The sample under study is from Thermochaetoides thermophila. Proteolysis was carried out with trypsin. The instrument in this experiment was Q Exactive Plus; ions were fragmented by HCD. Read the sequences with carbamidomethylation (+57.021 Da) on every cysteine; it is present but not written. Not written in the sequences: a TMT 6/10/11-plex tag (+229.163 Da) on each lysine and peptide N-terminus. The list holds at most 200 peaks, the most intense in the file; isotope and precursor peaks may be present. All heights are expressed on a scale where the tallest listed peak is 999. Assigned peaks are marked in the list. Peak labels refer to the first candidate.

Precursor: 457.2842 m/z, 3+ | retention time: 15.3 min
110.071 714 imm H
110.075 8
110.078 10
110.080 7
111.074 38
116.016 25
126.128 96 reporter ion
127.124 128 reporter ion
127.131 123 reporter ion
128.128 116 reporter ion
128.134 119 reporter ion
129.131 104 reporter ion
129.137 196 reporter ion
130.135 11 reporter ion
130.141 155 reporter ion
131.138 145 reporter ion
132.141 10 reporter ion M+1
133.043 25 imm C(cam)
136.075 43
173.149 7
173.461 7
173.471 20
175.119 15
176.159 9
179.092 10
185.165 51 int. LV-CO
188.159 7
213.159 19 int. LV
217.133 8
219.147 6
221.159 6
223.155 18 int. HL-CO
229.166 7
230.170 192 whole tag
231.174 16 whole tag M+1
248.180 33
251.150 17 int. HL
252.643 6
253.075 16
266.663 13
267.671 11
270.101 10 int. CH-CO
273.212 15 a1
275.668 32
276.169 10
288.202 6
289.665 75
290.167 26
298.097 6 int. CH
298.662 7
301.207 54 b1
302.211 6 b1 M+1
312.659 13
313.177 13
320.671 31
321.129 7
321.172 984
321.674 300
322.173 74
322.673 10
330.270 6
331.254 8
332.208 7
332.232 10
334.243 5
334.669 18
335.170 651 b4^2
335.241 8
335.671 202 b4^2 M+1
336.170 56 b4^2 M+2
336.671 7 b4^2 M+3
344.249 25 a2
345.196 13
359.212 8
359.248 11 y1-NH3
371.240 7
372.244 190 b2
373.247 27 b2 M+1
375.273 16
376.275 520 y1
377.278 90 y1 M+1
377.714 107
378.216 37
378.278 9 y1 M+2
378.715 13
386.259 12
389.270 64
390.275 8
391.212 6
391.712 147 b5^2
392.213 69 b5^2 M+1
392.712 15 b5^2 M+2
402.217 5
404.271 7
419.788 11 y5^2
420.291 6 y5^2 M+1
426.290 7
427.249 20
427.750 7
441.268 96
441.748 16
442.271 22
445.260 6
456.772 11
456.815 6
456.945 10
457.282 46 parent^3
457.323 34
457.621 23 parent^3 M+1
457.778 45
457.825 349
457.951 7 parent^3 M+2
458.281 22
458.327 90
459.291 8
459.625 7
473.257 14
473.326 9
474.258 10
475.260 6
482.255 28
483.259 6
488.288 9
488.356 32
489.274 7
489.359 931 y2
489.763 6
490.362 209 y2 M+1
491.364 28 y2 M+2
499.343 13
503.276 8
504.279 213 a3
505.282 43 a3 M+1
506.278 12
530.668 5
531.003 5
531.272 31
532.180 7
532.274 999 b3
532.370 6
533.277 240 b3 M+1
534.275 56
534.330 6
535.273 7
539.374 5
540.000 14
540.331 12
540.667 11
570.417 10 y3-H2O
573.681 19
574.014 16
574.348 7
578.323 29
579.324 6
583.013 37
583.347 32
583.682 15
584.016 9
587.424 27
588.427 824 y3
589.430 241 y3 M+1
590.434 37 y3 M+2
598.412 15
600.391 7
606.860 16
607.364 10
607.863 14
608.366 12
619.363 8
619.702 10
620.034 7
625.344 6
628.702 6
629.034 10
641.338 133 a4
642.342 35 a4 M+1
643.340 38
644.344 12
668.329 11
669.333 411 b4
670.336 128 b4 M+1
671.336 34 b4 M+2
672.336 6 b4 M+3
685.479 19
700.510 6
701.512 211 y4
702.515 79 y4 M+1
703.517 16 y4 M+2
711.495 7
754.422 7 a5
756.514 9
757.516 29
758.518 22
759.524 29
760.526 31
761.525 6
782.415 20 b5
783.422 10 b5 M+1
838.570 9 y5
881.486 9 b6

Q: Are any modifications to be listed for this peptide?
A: No, there is none to report.

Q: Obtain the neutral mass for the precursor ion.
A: Using (m/z − 1.00728) × 3, the mass is 1368.831 Da.

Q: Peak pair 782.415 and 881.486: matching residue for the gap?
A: The spacing of 99.071 matches valine (V), whose residue mass is 99.068.

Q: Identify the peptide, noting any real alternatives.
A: AACHLVLK (secure)

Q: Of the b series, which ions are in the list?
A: b1, b2, b3, b4, b5 and b6.

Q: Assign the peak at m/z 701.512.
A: m/z 701.512 is identified as y4, representing the last 4 residues (LVLK), charge 1+.

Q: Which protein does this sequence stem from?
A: Cns1/TTC4 wheel domain-containing protein (CTHT_0038690, G0S8N2, Chaetomium thermophilum), residues 179 to 186.

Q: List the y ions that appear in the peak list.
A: y1, y2, y3, y4 and y5.